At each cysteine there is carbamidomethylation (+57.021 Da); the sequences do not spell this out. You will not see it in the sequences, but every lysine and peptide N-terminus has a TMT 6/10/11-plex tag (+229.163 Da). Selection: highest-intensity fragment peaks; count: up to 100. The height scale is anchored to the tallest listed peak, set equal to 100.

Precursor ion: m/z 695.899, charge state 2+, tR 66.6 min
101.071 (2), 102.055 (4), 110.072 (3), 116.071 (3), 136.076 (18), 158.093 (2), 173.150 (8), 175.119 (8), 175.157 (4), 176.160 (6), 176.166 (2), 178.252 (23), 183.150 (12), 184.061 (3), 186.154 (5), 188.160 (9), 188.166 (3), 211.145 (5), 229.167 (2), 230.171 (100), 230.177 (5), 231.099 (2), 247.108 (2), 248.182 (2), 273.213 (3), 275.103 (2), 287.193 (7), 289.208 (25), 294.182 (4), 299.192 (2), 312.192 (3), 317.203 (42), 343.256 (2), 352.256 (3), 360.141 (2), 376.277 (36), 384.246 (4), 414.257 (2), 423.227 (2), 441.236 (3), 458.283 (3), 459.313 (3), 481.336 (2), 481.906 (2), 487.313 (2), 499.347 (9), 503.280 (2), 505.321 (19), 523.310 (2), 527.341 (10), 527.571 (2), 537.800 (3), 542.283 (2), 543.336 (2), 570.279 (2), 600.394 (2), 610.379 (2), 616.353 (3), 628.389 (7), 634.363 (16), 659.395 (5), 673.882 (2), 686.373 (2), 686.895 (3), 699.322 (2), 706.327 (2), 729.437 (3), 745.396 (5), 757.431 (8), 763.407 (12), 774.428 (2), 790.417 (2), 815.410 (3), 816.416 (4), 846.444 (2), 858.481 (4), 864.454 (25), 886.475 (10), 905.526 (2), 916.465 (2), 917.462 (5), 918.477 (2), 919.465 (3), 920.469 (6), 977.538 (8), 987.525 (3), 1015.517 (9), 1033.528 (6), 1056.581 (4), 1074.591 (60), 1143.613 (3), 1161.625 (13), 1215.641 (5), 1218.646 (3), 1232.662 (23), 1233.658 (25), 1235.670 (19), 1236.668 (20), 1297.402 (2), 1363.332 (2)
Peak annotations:
376.277  y1
505.321  y2
634.363  y3
763.407  y4
864.454  y5
977.538  y6
1074.591  y7
537.800  y7++
317.203  b1
414.257  b2
527.341  b3
628.389  b4
757.431  b5
886.475  b6
1015.517  b7
487.313  y2-H2O
616.353  y3-H2O
745.396  y4-H2O
846.444  y5-H2O
1056.581  y7-H2O
610.379  b4-H2O
289.208  a1
499.347  a3
600.394  a4
729.437  a5
858.481  a6
987.525  a7
686.895  prec-H2O++
183.150  internal-PL-CO
211.145  internal-PL
231.099  internal-TE
294.182  internal-PLT-H2O
312.192  internal-PLT
360.141  internal-TEE
441.236  internal-PLTE
570.279  internal-PLTEE
699.322  internal-PLTEEE
102.055  immonium E
230.171  tag ion
Likeliest peptide: SPLTEEEK 0.99
PTMs: only the fixed ones
Elemental formula: C55[13C]8H105N11[15N]2O21
Calculated mass: 1389.7757 Da
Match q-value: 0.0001
Source protein: ABC transporter related (Dhaf_2299, B8FT96)
Location: 13-20
Organism: Desulfitobacterium hafniense
Measured neutral mass: 1389.783 Da
Residues the ladder does not order: none

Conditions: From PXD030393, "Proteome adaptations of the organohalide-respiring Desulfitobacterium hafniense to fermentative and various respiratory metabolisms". Organism of origin: Desulfitobacterium hafniense DCB-2. The sample: strain: DCB-2; material: cells; extract: OFF-Gel peptide fraction; fraction: 01. Proteolysis was carried out with trypsin. Run on Orbitrap Fusion Lumos, fragmented with HCD.